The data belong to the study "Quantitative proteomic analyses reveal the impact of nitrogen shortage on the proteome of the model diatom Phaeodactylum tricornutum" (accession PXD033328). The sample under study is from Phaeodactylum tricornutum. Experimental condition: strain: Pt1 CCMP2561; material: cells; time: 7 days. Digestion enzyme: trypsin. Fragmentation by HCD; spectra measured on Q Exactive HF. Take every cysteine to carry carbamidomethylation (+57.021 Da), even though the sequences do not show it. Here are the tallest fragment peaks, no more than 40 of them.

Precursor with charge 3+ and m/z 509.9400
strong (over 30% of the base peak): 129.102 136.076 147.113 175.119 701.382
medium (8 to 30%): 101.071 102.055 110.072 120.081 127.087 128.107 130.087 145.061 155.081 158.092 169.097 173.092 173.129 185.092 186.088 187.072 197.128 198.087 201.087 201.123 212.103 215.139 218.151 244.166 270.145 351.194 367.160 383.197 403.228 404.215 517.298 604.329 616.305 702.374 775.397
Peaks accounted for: 147.113 = y1, 218.151 = y2, 404.215 = y4, 517.298 = y5, 604.329 = y6, 701.382 = y7, 351.194 = y7++, 145.061 = b2, 129.102 = y1-H2O, 130.087 = y1-NH3, 201.123 = y2-NH3, 198.087 = b3-H2O, 102.055 = Imm-E
Top hit: GSATKPAVDPSIGEAK (0.90)
PTMs: none; Chemical formula: C65H110N18O24; Calculated mass: 1526.7940 Da; Precursor mass error: +2.7 ppm; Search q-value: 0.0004; Protein: dAMP1 SANT/Myb-like domain-containing protein (PHATRDRAFT_45548, B7FY22); Organism: Phaeodactylum tricornutum; Precursor neutral mass: 1526.798 Da; Order not fixed by the main ion series: G1-S2, A3-D9, G13-E14